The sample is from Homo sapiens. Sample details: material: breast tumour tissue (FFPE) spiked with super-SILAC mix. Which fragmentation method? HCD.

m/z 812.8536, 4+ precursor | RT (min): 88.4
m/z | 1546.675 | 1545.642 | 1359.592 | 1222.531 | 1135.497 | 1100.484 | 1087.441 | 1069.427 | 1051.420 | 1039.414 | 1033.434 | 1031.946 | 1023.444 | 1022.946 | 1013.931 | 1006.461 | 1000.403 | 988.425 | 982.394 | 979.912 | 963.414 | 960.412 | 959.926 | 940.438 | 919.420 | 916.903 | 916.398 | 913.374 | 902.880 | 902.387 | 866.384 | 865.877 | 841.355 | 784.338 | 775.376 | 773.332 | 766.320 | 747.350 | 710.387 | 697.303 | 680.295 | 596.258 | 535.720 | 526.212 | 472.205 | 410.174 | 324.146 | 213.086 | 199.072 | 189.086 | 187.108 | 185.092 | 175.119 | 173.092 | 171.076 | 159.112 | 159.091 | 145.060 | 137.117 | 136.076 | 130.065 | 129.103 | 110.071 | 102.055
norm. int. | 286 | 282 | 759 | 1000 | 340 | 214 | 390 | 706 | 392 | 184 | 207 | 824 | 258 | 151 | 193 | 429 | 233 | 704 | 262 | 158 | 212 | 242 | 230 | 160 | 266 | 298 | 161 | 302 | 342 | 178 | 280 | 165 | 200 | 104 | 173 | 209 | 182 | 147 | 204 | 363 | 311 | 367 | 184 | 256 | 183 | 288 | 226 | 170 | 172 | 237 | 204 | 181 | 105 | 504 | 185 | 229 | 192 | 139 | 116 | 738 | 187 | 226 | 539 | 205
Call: GSAGHWTSESSVSGSTGQWHSESGSFRPDSPG - very strong, 99%
Modified residues: none; Calculated monoisotopic mass: 3247.3827 Da; Explained intensity: 74%; Organism: Homo sapiens; Precursor neutral mass: 3247.385 Da; Residues whose order the peaks leave open: G1-S2, A3-H5, G17-Q18, G24-S25, F26-R27, P28-S30, P31-G32
Identified fragments: y2 +PG 173.092, y5 +PDS 472.205, y7 +FR 775.376, y9 +GS 919.420, y10 +S 1006.461, y11 +E 1135.497, y12 +S 1222.531, y13 +H 1359.592, y13 2+ 680.295, y14 +W 1545.642, y14 2+ 773.332, y16 2+ +GQ 865.877, y17 2+ +T 916.398, y18 2+ +S 959.926, y19 2+ +G 988.425, y20 2+ +S 1031.946, b2 +GS 145.060, b5 +AGH 410.174, b6 +W 596.258, b7 +T 697.303, b8 +S 784.338, b9 +E 913.374, b10 +S 1000.403, b11 +S 1087.441, b20 2+ 1013.931, y9-NH3 902.387, y19-NH3 2+ 979.912, y20-H2O 2+ 1022.946, y20-NH3 2+ 1023.444, b8-H2O 766.320, b10-H2O 982.394, b11-H2O 1069.427, internal SV-CO 159.112, internal TS-H2O 171.076, internal SP 185.092, internal SV 187.108, internal TS 189.086, internal PD 213.086, internal HW 324.146, immonium E 102.055, immonium H 110.071, immonium W 159.091, y16 2+ isotope 866.384, y17 2+ isotope 916.903